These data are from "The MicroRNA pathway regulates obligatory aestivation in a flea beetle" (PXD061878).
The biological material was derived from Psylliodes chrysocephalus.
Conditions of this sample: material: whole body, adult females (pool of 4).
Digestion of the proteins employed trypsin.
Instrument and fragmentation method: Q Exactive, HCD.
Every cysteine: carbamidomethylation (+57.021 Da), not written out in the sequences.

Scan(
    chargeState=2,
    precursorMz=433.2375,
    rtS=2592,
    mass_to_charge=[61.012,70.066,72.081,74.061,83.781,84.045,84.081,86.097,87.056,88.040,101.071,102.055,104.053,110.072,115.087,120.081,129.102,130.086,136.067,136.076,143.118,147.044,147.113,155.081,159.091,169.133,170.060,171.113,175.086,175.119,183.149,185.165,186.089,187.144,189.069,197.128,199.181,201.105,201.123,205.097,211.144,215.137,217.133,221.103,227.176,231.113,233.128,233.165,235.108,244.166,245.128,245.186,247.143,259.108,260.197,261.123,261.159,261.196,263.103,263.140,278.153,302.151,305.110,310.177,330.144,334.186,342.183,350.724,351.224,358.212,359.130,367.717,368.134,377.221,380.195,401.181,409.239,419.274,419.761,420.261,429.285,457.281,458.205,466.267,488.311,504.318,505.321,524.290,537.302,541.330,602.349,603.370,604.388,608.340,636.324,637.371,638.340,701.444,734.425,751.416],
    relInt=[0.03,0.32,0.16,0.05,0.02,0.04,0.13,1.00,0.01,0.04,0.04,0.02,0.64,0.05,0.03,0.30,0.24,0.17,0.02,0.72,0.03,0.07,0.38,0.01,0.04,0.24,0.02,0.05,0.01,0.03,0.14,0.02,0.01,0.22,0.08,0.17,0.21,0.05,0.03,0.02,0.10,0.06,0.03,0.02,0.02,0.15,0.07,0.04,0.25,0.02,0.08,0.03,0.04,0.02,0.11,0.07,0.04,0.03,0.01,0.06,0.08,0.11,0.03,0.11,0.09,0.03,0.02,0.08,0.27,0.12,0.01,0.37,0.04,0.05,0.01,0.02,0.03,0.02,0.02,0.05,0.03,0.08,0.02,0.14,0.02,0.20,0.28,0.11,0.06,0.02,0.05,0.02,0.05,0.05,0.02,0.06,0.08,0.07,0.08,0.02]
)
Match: MPIFVMK, probability 0.99
Chemical formula: C41H68N8O8S2
Error: +0.3 ppm
Cleavages seen: 6 of 6
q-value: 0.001
From protein: AB hydrolase-1 domain-containing protein (PSYICH_LOCUS15651, A0A9P0D7Y3)
Residues: 256-262
Protein's organism: Psylliodes chrysocephalus
Stretches of unproven order: none
Annotated peaks: [(147.113, "y1"), (278.153, "y2"), (377.221, "y3"), (524.290, "y4"), (637.371, "y5"), (734.425, "y6"), (367.717, "y6++"), (342.183, "b3"), (129.102, "y1-H2O"), (130.086, "y1-NH3"), (261.123, "y2-NH3"), (201.105, "a2"), (358.212, "internal PIF"), (457.281, "internal PIFV"), (70.066, "imm P"), (72.081, "imm V"), (84.081, "imm K-NH3"), (86.097, "imm L/I"), (104.053, "imm M"), (120.081, "imm F")]